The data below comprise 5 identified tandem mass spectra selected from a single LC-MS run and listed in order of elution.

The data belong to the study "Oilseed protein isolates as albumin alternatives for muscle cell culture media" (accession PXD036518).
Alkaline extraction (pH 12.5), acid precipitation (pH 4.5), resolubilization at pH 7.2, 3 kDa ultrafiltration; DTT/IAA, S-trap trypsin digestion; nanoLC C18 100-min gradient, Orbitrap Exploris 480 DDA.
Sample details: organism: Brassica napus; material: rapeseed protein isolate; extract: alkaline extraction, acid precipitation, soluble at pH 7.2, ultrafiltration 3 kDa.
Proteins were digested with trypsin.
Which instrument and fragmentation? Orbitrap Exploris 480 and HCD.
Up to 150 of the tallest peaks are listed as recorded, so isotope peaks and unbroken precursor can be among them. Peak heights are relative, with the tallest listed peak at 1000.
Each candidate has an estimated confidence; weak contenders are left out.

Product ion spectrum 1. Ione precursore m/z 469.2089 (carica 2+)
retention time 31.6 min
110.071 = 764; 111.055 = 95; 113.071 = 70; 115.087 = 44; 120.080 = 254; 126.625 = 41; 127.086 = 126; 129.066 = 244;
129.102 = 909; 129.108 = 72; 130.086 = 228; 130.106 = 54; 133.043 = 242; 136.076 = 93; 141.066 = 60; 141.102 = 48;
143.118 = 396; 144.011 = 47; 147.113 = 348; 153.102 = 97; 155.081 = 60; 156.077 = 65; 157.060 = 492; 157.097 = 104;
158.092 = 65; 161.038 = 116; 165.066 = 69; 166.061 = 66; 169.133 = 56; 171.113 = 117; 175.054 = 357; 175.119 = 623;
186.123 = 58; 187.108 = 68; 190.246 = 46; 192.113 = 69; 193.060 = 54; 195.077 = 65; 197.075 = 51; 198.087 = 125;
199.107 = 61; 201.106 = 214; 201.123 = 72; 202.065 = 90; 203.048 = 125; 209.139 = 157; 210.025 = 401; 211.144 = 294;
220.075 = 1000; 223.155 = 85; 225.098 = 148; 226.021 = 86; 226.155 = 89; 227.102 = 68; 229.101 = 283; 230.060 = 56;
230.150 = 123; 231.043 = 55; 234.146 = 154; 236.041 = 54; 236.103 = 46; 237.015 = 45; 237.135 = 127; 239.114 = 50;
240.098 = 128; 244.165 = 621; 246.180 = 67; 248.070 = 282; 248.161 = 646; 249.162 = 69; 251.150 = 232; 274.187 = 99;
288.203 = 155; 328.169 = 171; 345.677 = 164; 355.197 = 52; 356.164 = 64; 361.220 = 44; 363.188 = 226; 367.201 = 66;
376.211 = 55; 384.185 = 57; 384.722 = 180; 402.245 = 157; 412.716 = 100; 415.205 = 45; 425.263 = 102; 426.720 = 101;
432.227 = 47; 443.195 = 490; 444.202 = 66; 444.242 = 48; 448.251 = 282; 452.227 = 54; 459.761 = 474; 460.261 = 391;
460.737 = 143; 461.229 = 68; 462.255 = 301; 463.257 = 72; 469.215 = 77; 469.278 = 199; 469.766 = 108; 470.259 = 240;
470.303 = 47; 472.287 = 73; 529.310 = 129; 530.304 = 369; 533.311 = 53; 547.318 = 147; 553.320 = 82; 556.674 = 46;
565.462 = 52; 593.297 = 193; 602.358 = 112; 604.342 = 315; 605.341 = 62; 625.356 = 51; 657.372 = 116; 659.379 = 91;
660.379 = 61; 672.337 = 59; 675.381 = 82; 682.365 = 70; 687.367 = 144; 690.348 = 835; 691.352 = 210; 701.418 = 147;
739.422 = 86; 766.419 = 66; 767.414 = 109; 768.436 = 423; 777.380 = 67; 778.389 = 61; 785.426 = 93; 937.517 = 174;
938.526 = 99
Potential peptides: {"C[Carbamidomethyl]SPMVDTK": "firm, 99%"}
Mods: carbamidomethylation on C1
Monoisotopic mass: 936.4045 Da
Stretches of unproven order: none
Peak labels:
  147.113 y1
  248.161 y2
  363.188 y3
  462.255 y4
  593.297 y5
  690.348 y6
  345.677 y6++
  777.380 y7
  248.070 b2
  129.102 y1-H2O
  130.086 y1-NH3
  230.150 y2-H2O
  444.242 y4-H2O
  672.337 y6-H2O
  230.060 b2-H2O
  133.043 a1
  220.075 a2
  328.169 int PMV
  443.195 int PMVD
  130.106 y1-H2O isotope
  249.162 y2 isotope
  444.202 int PMVD isotope
  463.257 y4 isotope
  691.352 y6 isotope
  778.389 y7 isotope

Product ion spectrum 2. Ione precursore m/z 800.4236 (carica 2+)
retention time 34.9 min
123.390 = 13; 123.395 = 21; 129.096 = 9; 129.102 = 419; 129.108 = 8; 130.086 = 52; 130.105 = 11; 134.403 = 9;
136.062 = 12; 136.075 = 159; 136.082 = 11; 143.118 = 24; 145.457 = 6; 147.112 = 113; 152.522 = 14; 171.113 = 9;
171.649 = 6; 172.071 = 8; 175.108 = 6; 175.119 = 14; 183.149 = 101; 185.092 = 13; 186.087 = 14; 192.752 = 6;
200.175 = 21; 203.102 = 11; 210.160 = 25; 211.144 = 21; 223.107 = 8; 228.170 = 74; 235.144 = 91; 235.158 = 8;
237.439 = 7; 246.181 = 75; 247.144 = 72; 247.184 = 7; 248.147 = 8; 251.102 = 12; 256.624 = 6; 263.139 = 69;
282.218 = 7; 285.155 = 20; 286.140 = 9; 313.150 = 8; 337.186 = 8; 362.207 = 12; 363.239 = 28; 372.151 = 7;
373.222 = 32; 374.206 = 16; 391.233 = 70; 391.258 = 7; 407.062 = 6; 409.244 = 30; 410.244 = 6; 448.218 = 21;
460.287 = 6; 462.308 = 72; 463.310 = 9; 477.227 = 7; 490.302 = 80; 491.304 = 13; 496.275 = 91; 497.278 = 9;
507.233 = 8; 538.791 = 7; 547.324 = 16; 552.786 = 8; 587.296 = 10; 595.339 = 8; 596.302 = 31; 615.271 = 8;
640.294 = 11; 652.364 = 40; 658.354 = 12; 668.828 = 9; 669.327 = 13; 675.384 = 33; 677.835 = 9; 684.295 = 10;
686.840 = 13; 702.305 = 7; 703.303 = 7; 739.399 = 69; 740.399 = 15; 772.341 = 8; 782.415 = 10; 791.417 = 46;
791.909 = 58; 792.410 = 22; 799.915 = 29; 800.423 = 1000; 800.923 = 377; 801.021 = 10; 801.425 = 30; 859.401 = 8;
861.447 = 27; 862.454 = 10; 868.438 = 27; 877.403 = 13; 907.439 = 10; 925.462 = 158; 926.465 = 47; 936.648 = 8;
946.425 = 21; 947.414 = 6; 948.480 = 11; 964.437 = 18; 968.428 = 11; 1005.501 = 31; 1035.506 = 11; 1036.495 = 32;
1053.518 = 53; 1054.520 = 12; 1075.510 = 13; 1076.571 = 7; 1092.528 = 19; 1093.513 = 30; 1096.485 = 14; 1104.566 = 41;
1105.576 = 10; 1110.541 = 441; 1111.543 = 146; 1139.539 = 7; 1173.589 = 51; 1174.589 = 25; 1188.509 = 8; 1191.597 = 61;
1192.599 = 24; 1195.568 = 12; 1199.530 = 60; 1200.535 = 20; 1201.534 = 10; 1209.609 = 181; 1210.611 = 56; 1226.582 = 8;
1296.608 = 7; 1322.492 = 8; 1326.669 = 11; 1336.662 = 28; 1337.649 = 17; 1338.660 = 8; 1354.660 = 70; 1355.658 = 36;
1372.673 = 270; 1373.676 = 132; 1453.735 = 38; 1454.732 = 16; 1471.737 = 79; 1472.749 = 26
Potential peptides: {"KVYVGQGESGVSYVK": "firm, 99%"}
Mods: none
Monoisotopic mass: 1598.8304 Da
Stretches of unproven order: none
Peak labels:
  147.112 y1
  246.181 y2
  409.244 y3
  496.275 y4
  595.339 y5
  652.364 y6
  739.399 y7
  868.438 y8
  925.462 y9
  1053.518 y10
  1110.541 y11
  1209.609 y12
  1372.673 y13
  686.840 y13++
  1471.737 y14
  228.170 b2
  391.233 b3
  490.302 b4
  547.324 b5
  675.384 b6
  861.447 b8
  948.480 b9
  1005.501 b10
  1104.566 b11
  552.786 b11++
  1191.597 b12
  596.302 b12++
  1354.660 b13
  677.835 b13++
  1453.735 b14
  129.102 y1-H2O
  130.086 y1-NH3
  1035.506 y10-H2O
  1036.495 y10-NH3
  1092.528 y11-H2O
  1093.513 y11-NH3
  210.160 b2-H2O
  211.144 b2-NH3
  373.222 b3-H2O
  374.206 b3-NH3
  658.354 b6-NH3
  1173.589 b12-H2O
  587.296 b12-H2O++
  1336.662 b13-H2O
  668.828 b13-H2O++
  669.327 b13-NH3++
  200.175 a2
  363.239 a3
  462.308 a4
  1076.571 a11
  1326.669 a13
  791.417 parent-H2O++
  791.909 parent-NH3++
  800.423 parent++
  186.087 int GQ
  223.107 int SY-CO
  235.144 int VY-CO
  251.102 int SY
  263.139 int VY
  285.155 int VGQ
  362.207 int VYV
  372.151 int GQGE
  448.218 int YVGQ
  136.075 Imm-Y
  130.105 y1-H2O isotope
  247.184 y2 isotope
  410.244 y3 isotope
  463.310 a4 isotope
  491.304 b4 isotope
  497.278 y4 isotope
  740.399 y7 isotope
  792.410 parent-NH3++ isotope
  800.923 parent++ isotope
  801.425 parent++ 2nd isotope
  862.454 b8 isotope
  926.465 y9 isotope
  1054.520 y10 isotope
  1105.576 b11 isotope
  1111.543 y11 isotope
  1174.589 b12-H2O isotope
  1192.599 b12 isotope
  1210.611 y12 isotope
  1355.658 b13 isotope
  1373.676 y13 isotope
  1454.732 b14 isotope
  1472.749 y14 isotope

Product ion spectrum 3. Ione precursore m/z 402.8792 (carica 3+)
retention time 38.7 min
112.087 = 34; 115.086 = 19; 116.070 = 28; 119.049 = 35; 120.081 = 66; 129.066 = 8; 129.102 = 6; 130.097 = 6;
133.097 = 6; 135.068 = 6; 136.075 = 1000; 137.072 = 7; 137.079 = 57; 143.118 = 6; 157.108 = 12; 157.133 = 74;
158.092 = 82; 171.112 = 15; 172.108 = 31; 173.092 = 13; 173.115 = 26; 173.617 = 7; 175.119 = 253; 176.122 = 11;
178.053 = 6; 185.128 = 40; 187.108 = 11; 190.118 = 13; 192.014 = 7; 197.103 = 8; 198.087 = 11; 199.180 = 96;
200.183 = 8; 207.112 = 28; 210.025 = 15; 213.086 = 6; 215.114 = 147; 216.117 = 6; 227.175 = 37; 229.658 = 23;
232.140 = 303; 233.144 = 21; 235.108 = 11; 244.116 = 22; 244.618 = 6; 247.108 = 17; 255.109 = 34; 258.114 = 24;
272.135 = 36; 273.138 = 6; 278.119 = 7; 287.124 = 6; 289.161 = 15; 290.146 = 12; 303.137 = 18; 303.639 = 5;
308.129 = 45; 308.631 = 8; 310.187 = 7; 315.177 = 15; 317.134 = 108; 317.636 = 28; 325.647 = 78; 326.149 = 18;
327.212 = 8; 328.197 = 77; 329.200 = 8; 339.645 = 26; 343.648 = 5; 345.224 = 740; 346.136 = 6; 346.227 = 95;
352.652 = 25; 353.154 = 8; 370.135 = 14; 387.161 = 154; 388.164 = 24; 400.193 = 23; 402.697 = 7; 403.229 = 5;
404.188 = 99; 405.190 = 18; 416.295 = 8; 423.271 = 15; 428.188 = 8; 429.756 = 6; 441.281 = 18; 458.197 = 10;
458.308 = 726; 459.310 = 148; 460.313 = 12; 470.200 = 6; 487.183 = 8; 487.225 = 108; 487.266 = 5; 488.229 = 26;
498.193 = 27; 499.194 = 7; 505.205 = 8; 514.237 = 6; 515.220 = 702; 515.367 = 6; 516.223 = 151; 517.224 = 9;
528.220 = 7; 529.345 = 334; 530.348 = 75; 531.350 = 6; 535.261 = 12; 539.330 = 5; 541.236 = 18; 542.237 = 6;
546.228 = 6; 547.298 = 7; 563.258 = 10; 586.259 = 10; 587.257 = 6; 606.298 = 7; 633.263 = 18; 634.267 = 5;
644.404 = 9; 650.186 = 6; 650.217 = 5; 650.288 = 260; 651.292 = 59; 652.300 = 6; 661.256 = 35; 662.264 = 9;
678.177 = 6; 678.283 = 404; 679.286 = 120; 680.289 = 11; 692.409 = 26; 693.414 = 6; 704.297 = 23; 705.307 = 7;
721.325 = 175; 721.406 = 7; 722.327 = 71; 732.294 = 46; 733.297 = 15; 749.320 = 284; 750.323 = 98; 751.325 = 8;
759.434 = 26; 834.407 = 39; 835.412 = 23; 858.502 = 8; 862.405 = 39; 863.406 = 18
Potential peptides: {"DRDQYAIIGR": "firm, 99%"}
Mods: none
Monoisotopic mass: 1205.6153 Da
From protein: Oleosin (BnaA03g47170D, C3S7G3)
Position in protein: 23-32
Stretches of unproven order: D1-R2
Peak labels:
  175.119 y1
  232.140 y2
  345.224 y3
  173.115 y3++
  458.308 y4
  229.658 y4++
  529.345 y5
  692.409 y6
  272.135 b2
  387.161 b3
  515.220 b4
  258.114 b4++
  678.283 b5
  339.645 b5++
  749.320 b6
  862.405 b7
  157.108 y1-H2O
  158.092 y1-NH3
  215.114 y2-NH3
  327.212 y3-H2O
  328.197 y3-NH3
  441.281 y4-NH3
  255.109 b2-NH3
  370.135 b3-NH3
  498.193 b4-NH3
  661.256 b5-NH3
  732.294 b6-NH3
  487.225 a4
  650.288 a5
  721.325 a6
  834.407 a7
  143.118 int IG-CO
  157.133 int AI-CO
  171.112 int IG
  185.128 int AI
  199.180 int II-CO
  207.112 int YA-CO
  227.175 int II
  235.108 int YA
  400.193 int RDQ
  563.258 int RDQY
  112.087 Imm-R-NH3
  136.075 Imm-Y
  137.079 Imm-Y isotope
  173.617 y3++ isotope
  176.122 y1 isotope
  200.183 int II-CO isotope
  216.117 y2-NH3 isotope
  233.144 y2 isotope
  273.138 b2 isotope
  329.200 y3-NH3 isotope
  346.227 y3 isotope
  388.164 b3 isotope
  459.310 y4 isotope
  460.313 y4 2nd isotope
  488.229 a4 isotope
  499.194 b4-NH3 isotope
  516.223 b4 isotope
  517.224 b4 2nd isotope
  530.348 y5 isotope
  531.350 y5 2nd isotope
  651.292 a5 isotope
  652.300 a5 2nd isotope
  662.264 b5-NH3 isotope
  679.286 b5 isotope
  680.289 b5 2nd isotope
  693.414 y6 isotope
  722.327 a6 isotope
  733.297 b6-NH3 isotope
  750.323 b6 isotope
  751.325 b6 2nd isotope
  835.412 a7 isotope
  863.406 b7 isotope

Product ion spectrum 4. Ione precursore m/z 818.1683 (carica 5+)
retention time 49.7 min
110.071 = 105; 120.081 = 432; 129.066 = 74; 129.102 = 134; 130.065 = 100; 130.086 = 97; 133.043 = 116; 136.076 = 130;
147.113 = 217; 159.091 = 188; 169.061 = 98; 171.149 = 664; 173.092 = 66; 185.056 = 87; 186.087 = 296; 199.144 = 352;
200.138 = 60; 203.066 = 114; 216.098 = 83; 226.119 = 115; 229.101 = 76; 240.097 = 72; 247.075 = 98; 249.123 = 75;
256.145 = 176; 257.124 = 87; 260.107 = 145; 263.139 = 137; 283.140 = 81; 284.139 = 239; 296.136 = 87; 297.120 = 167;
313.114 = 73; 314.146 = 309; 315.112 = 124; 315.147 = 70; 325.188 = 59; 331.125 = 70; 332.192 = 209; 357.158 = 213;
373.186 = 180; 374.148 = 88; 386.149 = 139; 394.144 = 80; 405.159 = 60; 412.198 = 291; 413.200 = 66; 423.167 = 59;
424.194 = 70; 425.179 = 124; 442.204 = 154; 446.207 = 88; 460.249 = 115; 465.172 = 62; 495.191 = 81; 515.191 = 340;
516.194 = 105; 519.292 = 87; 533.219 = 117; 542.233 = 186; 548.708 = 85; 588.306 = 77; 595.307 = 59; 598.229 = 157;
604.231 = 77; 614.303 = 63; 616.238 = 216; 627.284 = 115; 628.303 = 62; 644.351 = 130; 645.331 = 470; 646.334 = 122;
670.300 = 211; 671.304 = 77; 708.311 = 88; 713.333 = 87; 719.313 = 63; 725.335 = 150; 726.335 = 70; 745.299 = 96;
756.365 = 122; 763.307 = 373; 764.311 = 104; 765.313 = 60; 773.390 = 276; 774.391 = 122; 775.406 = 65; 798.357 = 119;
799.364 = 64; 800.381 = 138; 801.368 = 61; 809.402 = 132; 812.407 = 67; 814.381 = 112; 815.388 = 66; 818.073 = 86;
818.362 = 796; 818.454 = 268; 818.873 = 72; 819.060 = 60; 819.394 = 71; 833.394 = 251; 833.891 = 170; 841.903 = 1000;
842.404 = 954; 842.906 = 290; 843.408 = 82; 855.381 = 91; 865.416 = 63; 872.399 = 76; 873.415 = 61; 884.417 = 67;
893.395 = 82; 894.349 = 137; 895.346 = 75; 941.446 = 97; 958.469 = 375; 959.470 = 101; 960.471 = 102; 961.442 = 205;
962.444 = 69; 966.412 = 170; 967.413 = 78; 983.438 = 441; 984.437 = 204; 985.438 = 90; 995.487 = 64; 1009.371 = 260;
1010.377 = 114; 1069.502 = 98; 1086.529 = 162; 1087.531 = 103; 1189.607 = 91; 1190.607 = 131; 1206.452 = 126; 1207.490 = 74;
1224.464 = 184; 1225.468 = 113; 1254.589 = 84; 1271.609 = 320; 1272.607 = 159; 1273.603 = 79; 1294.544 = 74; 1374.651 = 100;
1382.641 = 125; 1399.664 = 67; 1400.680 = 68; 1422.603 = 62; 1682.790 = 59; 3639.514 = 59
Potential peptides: {"VVPGC[Carbamidomethyl]AETFMDSQPMQGQQQGQPWQGQQGQQGQQGQK": "good, 90%"}
Mods: carbamidomethylation on C5
Monoisotopic mass: 4085.8167 Da
From protein: 11S globulin (DARMORV10_A01P09420.1, A0A816XM00)
Position in protein: 109-145
Stretches of unproven order: P3-E7, M10-S12, P14-Q22, P23-W24, G26-Q27, G29-Q30, G35-Q36
Peak labels:
  147.113 y1
  332.192 y3
  460.249 y4
  588.306 y5
  645.331 y6
  773.390 y7
  958.469 y9
  1086.529 y10
  1271.609 y12
  1399.664 y13
  1682.790 y15
  841.903 y15++
  798.357 y36^5
  199.144 b2
  713.333 b7
  814.381 b8
  961.442 b9
  1294.544 b12
  1422.603 b13
  129.102 y1-H2O
  130.086 y1-NH3
  628.303 y6-NH3
  756.365 y7-NH3
  884.417 y8-NH3
  941.446 y9-NH3
  1069.502 y10-NH3
  1254.589 y12-NH3
  1382.641 y13-NH3
  833.394 y15-NH3++
  171.149 a2
  283.140 int GQP
  313.114 int DSQ-H2O
  314.146 int QGQ
  315.112 int PGC[Carbamidomethyl]
  331.125 int DSQ
  357.158 int QPM
  386.149 int PGC[Carbamidomethyl]A
  394.144 int FMD
  412.198 int QPW
  442.204 int QGQQ
  495.191 int TFMD
  515.191 int PGC[Carbamidomethyl]AE
  616.238 int PGC[Carbamidomethyl]AET
  670.300 int PMQGQQ
  725.335 int PWQGQQ
  120.081 Imm-F
  133.043 Imm-C(cam)
  159.091 Imm-W
  315.147 int QGQ isotope
  413.200 int QPW isotope
  516.194 int PGC[Carbamidomethyl]AE isotope
  646.334 y6 isotope
  671.304 int PMQGQQ isotope
  726.335 int PWQGQQ isotope
  774.391 y7 isotope
  815.388 b8 isotope
  833.891 y15-NH3++ isotope
  842.404 y15++ isotope
  842.906 y15++ 2nd isotope
  843.408 y15++ 3rd isotope
  959.470 y9 isotope
  960.471 y9 2nd isotope
  962.444 b9 isotope
  1087.531 y10 isotope
  1272.607 y12 isotope
  1273.603 y12 2nd isotope

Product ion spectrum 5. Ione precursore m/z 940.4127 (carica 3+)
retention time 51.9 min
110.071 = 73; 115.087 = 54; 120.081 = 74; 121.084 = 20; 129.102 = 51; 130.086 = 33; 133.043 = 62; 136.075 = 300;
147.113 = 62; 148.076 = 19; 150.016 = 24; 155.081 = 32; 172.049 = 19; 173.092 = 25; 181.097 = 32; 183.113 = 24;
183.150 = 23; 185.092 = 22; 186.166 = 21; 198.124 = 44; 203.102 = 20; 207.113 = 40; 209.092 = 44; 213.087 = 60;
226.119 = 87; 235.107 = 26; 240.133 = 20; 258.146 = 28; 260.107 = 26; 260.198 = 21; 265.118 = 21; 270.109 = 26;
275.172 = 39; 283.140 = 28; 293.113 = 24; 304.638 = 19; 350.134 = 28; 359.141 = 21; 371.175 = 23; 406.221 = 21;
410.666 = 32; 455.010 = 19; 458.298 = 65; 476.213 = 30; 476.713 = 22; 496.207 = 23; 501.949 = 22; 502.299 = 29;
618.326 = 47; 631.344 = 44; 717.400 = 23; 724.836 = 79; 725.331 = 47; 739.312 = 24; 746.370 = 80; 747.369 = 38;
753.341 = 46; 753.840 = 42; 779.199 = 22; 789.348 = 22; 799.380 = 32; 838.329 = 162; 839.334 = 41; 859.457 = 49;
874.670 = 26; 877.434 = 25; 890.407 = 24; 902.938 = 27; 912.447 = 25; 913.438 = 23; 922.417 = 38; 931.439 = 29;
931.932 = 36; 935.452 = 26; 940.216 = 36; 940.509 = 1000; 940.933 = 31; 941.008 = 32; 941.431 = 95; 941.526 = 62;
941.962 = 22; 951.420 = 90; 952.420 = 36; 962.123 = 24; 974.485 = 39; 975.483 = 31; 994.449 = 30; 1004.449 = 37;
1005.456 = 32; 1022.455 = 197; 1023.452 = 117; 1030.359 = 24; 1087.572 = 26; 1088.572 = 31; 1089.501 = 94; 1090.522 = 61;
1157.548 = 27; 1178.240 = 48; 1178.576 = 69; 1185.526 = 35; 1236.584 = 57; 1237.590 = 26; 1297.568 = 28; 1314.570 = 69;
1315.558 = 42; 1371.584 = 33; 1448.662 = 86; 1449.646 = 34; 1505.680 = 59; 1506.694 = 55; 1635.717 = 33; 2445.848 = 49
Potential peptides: {"HPQGSDSELAYEGPDFDDLDENLQK": "firm, 99%"}
Mods: none
Monoisotopic mass: 2818.2206 Da
Stretches of unproven order: H1-E8, P14-D15, N22-L23
Peak labels:
  147.113 y1
  275.172 y2
  502.299 y4
  631.344 y5
  746.370 y6
  859.457 y7
  974.485 y8
  1089.501 y9
  1236.584 y10
  1448.662 y12
  724.836 y12++
  1505.680 y13
  753.341 y13++
  838.329 b8
  951.420 b9
  476.213 b9++
  1022.455 b10
  1185.526 b11
  1314.570 b12
  1371.584 b13
  129.102 y1-H2O
  130.086 y1-NH3
  258.146 y2-NH3
  410.666 b8-H2O++
  1004.449 b10-H2O
  155.081 int GP
  185.092 int PD-CO
  198.124 int PQ-CO
  207.113 int AY-CO
  213.087 int PD
  226.119 int PQ
  235.107 int AY
  265.118 int YE-CO
  270.109 int GPD
  283.140 int PQG
  293.113 int YE
  350.134 int YEG
  110.071 Imm-H
  120.081 Imm-F
  136.075 Imm-Y
  121.084 Imm-F isotope
  476.713 b9++ isotope
  747.369 y6 isotope
  753.840 y13++ isotope
  839.334 b8 isotope
  952.420 b9 isotope
  975.483 y8 isotope
  1005.456 b10-H2O isotope
  1023.452 b10 isotope
  1237.590 y10 isotope
  1506.694 y13 isotope